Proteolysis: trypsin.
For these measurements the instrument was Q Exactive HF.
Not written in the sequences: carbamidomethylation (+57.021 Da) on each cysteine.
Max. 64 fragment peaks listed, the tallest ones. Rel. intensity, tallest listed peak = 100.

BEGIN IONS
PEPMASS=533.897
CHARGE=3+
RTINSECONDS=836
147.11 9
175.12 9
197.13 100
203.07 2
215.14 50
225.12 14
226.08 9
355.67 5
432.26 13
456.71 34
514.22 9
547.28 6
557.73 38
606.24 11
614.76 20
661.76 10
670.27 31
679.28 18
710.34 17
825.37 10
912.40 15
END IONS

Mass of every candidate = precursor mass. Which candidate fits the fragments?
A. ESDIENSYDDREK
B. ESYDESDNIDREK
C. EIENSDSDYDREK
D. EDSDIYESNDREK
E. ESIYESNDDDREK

C (EIENSDSDYDREK).

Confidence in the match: 99%
Fragment ions: 147.11 y1; 203.07 int(SD); 215.14 a2; 225.12 b2-H2O; 355.67 y5++; 432.26 y3; 456.71 y7++; 514.22 y8++; 547.28 y4; 557.73 y9++; 606.24 y10-NH3++; 614.76 y10++; 670.27 b6-H2O; 679.28 y11++; 710.34 y5; 825.37 y6; 912.40 y7